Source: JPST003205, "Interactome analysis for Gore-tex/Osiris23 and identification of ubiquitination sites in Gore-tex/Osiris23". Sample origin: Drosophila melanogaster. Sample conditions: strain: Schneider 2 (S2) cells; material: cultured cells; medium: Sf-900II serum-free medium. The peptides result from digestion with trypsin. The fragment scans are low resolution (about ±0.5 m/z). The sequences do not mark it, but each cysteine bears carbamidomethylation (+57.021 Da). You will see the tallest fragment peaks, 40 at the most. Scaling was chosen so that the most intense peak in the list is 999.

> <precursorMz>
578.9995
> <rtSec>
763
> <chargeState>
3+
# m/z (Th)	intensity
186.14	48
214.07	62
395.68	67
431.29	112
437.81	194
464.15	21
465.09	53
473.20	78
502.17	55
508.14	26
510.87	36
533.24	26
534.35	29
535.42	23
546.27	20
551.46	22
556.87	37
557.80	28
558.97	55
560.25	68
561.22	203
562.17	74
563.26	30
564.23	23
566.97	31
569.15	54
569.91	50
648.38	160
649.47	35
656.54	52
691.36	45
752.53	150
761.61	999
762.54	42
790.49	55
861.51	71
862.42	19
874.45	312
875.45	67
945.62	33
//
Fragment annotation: 874.45 -> y8, 437.81 -> y8(2+), 945.62 -> y9 +A, 473.20 -> y9(2+), 656.54 -> y13(2+), 761.61 -> y15(2+) +PI, 214.07 -> b2 +NV, 691.36 -> b7, 790.49 -> b8 +V, 395.68 -> b8(2+), 861.51 -> b9 +A, 431.29 -> b9(2+), 546.27 -> y5-NH3, 752.53 -> y15-H2O(2+), 186.14 -> a2, 862.42 -> b9 iso1, 875.45 -> y8 iso1
Match: NVPIPVAVAPTLDMGLK
Certainty: very likely
Precursor mass error: +1.0 ppm
Share of listed intensity explained: 67%
Bonds covered: 5 of 16
Order not shown by the fragments: N1-V2, P3-I4, P5-A7, P10-K17